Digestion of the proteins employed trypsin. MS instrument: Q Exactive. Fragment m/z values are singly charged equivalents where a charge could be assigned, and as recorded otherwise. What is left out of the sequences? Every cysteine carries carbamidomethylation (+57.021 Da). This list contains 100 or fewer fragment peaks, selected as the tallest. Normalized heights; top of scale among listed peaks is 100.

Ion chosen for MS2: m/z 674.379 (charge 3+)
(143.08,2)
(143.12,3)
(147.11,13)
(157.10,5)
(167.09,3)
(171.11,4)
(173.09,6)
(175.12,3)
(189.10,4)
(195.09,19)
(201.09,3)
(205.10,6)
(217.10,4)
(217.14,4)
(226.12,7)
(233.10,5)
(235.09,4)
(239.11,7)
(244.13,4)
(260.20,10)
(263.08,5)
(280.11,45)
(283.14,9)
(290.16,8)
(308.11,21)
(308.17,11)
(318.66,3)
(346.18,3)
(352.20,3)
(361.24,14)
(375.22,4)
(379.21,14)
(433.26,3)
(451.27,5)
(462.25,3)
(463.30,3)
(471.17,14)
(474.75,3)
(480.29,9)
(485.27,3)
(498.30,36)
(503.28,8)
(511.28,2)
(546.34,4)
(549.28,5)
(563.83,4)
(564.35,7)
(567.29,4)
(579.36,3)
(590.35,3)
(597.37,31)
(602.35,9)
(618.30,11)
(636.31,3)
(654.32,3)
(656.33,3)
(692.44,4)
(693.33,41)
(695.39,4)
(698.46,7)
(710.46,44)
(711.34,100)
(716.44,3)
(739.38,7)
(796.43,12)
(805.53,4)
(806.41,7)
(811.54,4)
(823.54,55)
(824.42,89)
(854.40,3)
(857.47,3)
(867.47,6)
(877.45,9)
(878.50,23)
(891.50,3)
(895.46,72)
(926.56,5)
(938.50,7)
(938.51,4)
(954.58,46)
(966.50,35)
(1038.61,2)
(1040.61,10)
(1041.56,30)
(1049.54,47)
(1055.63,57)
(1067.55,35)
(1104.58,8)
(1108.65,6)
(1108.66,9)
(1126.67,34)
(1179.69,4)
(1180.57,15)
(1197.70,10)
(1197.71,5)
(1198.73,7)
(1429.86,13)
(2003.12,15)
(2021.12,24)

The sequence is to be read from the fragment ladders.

From precursor m/z 674.379 and charge 3+, the neutral mass comes to 2020.115 Da.

y-ion series, C-terminus onward, starting at 19.018 (water plus a proton):
y1 147.11: +128.09 = K
y2 260.20: +113.09 = L/I
y3 361.24: +101.04 = T
y4 498.30: +137.06 = H
y5 597.37: +99.07 = V
y6 710.46: +113.09 = L/I
y7 823.54: +113.08 = L/I
y8 954.58: +131.04 = M
y9 1055.63: +101.05 = T
y10 1126.67: +71.04 = A
y11 1197.70: +71.03 = A
MH+ exceeds the last y ion by 823.42, corresponding to a gap that this step does not resolve

From the N-terminus, the b series, with one proton (1.007) as its origin:
b2 195.09: +194.08 = possibly G + H (order not shown)
b3 308.17: +113.08 = L/I
b4 379.21: +71.04 = A
b6 567.29: +188.08 = possibly G + M, or S + T (order not shown)
b7 654.32: +87.03 = S
b8 711.34: +57.02 = G
b9 824.42: +113.08 = L/I
b10 895.46: +71.04 = A
b11 966.50: +71.04 = A
b12 1067.55: +101.05 = T

Combined: [194.08 Da]LA[188.08 Da]SGLAATMLLVHTLK. These steps give only the mass of each gap. Read L as L or I.

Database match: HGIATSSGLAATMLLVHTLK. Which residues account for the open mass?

194.08 = HG (calculated 194.080)
188.08 = TS (calculated 188.080)
The peptide's calculated mass is 2020.114 Da.

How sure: 99%
Fragment matches: 711.34 b8, 824.42 b9, 895.46 b10, 1055.63 y9, 823.54 y7, 1049.54 b12-H2O, 954.58 y8, 710.46 y6, 693.33 b8-H2O, 498.30 y4, 1067.55 b12, 966.50 b11, 1126.67 y10, 597.37 y5, 2021.12 p, 195.09 b2, 1180.57 b13-H2O, 361.24 y3, 379.21 b4, 147.11 y1, 796.43 a9, 308.17 b3, 1197.70 y11, 260.20 y2, 877.45 b10-H2O, 480.29 y4-H2O, 290.16 b3-H2O, 226.12 int(AAT-H2O), 938.50 a11, 806.41 b9-H2O, 239.11 int(HT), 1108.65 y10-H2O, 867.47 a10, 173.09 int(AT), 205.10 int(TM-CO), 451.27 int(LVHT), 549.28 b6-H2O, 233.10 int(TM), 1179.69 y11-H2O, 567.29 b6, 244.13 int(AAT), 171.11 int(GI), 692.44 y6-H2O, 805.53 y7-H2O, 563.83 y10²⁺, 318.66 b7-H2O²⁺, 636.31 b7-H2O, 346.18 int(TML), 143.12 int(GI-CO), 352.20 int(HTL), 654.32 b7, 579.36 y5-H2O, 590.35 y11-H2O²⁺, 462.25 b5-H2O, 463.30 int(LLVH), 474.75 b11-H2O²⁺, 167.09 a2, 143.08 int(AA)